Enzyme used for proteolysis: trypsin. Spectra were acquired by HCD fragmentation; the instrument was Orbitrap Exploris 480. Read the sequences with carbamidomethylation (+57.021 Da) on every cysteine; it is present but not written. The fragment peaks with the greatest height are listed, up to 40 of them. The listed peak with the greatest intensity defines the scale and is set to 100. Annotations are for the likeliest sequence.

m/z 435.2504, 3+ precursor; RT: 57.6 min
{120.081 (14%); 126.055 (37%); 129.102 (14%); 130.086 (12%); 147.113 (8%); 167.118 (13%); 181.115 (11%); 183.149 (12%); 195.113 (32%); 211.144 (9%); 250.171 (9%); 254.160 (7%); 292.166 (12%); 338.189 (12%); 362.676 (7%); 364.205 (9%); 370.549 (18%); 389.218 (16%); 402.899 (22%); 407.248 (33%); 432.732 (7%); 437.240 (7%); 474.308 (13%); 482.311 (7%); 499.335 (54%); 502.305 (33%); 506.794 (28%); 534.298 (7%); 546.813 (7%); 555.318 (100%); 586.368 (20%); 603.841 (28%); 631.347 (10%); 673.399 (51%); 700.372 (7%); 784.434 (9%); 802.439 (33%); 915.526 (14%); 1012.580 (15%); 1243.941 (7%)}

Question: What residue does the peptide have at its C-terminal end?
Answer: Lysine [K].

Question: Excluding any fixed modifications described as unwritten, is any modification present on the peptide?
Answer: None.

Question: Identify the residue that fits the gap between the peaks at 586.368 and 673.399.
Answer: It works out to 87.031, which fits serine (S) (residue mass 87.032).

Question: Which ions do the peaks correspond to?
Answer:
y1 +K	147.113
y4 +PRV	499.335
y4²⁺	250.171
y5 +S	586.368
y6 +S	673.399
y7 +E	802.439
y8 +L	915.526
y9 +P	1012.580
y9²⁺	506.794
y10²⁺ +P	555.318
y10³⁺	370.549
y11²⁺ +P	603.841
y11³⁺	402.899
b2 +PP	195.113
b3 +P	292.166
b4 +P	389.218
b5 +L	502.305
b6 +E	631.347
y1-H2O	129.102
y1-NH3	130.086
y4-NH3	482.311
y7-H2O	784.434
b7-H2O	700.372
a2	167.118
a5	474.308
PL-CO internal	183.149
PL internal	211.144
PR internal	254.160
PPLE internal	437.240

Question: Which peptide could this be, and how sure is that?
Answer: PPPPLESSPRVK (99%)